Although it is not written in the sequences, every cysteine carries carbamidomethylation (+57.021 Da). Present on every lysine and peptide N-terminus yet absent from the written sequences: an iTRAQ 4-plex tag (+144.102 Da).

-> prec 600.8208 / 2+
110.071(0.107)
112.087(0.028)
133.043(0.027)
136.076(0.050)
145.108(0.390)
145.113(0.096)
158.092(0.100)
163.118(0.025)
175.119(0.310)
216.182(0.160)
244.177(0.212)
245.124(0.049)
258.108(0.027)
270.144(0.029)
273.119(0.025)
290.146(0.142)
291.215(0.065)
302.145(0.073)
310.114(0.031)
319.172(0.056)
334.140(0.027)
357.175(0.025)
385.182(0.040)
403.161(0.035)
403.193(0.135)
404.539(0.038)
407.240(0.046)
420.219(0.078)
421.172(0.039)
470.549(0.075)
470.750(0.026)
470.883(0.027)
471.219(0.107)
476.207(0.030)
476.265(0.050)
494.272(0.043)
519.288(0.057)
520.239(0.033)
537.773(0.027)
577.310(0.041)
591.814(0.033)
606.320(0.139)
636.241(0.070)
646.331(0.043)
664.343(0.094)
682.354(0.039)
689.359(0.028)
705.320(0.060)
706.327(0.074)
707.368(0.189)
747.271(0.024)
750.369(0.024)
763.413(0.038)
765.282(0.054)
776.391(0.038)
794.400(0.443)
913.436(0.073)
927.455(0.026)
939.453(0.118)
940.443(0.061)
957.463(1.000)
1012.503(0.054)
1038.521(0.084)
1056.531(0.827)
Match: VYSTSVTGSR
Certainty: 99%
Chemical formula: C48[13C]3H85N14[15N]O18 | Calculated monoisotopic mass: 1199.6268 Da | Backbone bonds with an ion: 8 of 9 | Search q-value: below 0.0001 | Taxon: Mus musculus | Observed mass: 1199.627 Da
Ions assigned: 957.463 (y9), 794.400 (y8), 145.108 (whole tag), 175.119 (y1), 244.177 (b1), 707.368 (y7), 216.182 (a1), 606.320 (y6), 403.193 (y4-NH3), 939.453 (y9-H2O), 158.092 (y1-NH3), 664.343 (b5-H2O), 420.219 (y4), 302.145 (y3-NH3), 940.443 (y9-NH3), 519.288 (y5), 319.172 (y3), 476.265 (b3-H2O), 136.076 (imm(Y)), 245.124 (y2-NH3), 407.240 (b2), 494.272 (b3), 577.310 (b4-H2O), 682.354 (b5), 763.413 (b6-H2O), 776.391 (y8-H2O), 591.814 (precursor-H2O++), 112.087 (imm(R-NH3)), 689.359 (y7-H2O)

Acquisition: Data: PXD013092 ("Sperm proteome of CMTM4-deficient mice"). The sample is from Mus musculus. Enzyme: trypsin. The mass spectrometer used for acquisition was Q Exactive.